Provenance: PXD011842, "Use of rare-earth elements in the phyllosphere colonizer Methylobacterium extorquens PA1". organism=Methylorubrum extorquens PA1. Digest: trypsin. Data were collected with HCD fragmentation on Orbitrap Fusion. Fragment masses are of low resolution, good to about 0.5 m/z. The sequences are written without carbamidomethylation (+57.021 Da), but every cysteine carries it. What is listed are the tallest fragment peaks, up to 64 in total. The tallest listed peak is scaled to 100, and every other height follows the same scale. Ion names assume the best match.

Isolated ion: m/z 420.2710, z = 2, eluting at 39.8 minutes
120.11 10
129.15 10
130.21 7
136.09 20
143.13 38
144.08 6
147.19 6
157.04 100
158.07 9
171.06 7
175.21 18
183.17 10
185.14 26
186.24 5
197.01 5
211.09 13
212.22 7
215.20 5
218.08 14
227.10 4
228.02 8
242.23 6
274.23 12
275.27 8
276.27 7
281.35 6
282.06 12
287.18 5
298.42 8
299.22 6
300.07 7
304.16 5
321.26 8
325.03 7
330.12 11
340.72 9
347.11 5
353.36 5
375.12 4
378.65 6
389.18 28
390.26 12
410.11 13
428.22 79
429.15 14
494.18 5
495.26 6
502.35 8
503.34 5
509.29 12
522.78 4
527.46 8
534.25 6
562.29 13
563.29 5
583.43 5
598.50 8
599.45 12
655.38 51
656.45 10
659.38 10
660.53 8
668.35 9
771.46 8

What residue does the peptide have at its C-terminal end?
The residue is lysine (K).

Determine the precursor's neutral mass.
The calculation (m/z − 1.00728) × 2 returns 838.527 Da.

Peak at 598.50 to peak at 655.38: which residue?
Delta = 56.88; match: glycine (G) (residue mass 57.02).

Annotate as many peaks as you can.
mz,ion
147.19,y1 +K
218.08,y2 +A
428.22,y4 +PL
527.46,y5 +V
598.50,y6 +A
655.38,y7 +G
185.14,b2 +AL
242.23,b3 +G
509.29,b6 +AVP
129.15,y1-H2O
157.04,a2
429.15,y4 iso1
656.45,y7 iso1

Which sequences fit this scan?
ALGAVPLAK (confidence 99%)

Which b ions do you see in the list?
b2, b3 and b6.

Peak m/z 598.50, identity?
The signal at m/z 598.50 is annotated y6: the last 6 residues (AVPLAK), charge 1+.

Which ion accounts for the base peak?
The ion observed at m/z 157.04 is a2. It represents the first 2 residues (AL), charge 1+, minus CO.

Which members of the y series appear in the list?
y1, y2, y4, y5, y6 and y7.